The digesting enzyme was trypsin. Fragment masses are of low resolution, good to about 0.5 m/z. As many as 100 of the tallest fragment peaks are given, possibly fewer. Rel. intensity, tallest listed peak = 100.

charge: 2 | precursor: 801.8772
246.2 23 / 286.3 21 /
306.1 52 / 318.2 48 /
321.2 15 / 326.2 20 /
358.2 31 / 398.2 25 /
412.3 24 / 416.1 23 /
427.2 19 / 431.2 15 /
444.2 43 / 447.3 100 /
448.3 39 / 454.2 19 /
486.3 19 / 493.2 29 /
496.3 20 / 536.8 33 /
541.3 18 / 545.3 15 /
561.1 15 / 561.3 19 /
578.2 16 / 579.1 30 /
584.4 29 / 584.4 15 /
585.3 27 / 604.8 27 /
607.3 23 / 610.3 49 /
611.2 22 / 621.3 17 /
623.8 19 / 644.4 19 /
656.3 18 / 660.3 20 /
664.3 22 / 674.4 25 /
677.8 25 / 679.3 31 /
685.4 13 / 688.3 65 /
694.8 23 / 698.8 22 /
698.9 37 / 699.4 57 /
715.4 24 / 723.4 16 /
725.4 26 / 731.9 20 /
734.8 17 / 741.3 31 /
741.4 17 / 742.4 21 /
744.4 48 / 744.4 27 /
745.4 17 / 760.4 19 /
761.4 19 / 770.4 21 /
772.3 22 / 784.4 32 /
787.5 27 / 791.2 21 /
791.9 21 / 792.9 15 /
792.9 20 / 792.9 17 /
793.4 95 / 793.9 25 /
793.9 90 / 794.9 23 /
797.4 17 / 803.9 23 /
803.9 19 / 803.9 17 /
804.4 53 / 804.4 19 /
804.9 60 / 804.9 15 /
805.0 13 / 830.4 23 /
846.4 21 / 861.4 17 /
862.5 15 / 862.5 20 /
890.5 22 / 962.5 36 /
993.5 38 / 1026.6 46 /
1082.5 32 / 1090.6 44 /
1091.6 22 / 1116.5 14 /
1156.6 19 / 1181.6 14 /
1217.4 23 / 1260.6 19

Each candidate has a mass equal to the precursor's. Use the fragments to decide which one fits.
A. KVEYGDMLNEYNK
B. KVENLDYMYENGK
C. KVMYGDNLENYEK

Which one? B, KVENLDYMYENGK.

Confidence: 0.99
Peak assignments:
318.2	y3
447.3	y4
610.3	y5
741.3	y6
623.8	y10(2+)
688.3	y11(2+)
584.4	b5
699.4	b6
862.5	b7
993.5	b8
1156.6	b9
723.4	y6-H2O
454.2	b4-NH3
448.3	y4 M+1
611.2	y5 M+1